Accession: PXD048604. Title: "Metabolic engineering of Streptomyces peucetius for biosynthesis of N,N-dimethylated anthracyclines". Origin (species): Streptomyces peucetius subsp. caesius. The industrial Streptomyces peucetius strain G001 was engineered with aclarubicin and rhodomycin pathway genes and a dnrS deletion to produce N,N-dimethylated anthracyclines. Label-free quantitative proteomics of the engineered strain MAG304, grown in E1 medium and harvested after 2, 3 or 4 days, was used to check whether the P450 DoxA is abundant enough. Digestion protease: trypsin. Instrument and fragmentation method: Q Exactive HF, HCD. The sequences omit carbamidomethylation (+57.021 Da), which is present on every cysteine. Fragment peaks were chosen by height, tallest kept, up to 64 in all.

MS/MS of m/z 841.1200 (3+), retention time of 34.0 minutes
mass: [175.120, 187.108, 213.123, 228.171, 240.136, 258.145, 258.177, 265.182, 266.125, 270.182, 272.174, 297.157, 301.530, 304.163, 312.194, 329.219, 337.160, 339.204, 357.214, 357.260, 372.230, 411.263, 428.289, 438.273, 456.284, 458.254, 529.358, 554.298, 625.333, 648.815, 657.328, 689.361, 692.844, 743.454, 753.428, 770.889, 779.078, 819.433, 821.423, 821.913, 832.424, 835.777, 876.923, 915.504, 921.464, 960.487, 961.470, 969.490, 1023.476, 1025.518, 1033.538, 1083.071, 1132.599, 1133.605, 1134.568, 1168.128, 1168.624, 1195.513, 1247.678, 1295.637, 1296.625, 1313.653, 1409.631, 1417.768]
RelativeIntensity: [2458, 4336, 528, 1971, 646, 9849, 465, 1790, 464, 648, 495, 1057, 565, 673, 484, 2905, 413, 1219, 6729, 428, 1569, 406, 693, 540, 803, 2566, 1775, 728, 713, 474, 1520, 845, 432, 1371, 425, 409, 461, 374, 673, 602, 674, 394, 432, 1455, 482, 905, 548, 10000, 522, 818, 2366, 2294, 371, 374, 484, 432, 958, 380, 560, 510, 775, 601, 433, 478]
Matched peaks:
175.120,y1 +R
529.358,y4 +VVR
265.182,y4^2
743.454,y6 +VD
372.230,y6^2
915.504,y8 +GD
458.254,y8^2
1313.653,y12
657.328,y12^2
692.844,y13^2 +A
770.889,y15^2 +GV
821.423,y16^2 +T
969.490,y19^2 +PAQ
1033.538,y20^2 +K
1083.071,y21^2 +V
1132.599,y22^2 +V
1168.128,y23^2 +A
187.108,b2 +SV
258.145,b3 +A
357.214,b4 +V
456.284,b5 +V
1295.637,y12-H2O
1296.625,y12-NH3
648.815,y12-NH3^2
876.923,y17-NH3^2
960.487,y19-H2O^2
240.136,b3-H2O
339.204,b4-H2O
438.273,b5-H2O
329.219,a4
428.289,a5
228.171,VK internal
270.182,VAV internal
297.157,PAQ internal
554.298,PAQTGV internal
1168.624,y23^2 iso1
Ranked matches: {"SVAVVKPAQTGVAPGEDGDVDVVRR": 0.99}
PTMs: none
Molecular formula: C107H181N33O37
Calculated mass: 2520.3296 Da
Precursor error: +3.4 ppm
Explained intensity: 82%
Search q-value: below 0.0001
Species: Streptomyces peucetius
Order not shown by the fragments: S1-V2, P7-Q9, G11-V12, P14-D17, G18-D19, V20-D21, V22-R24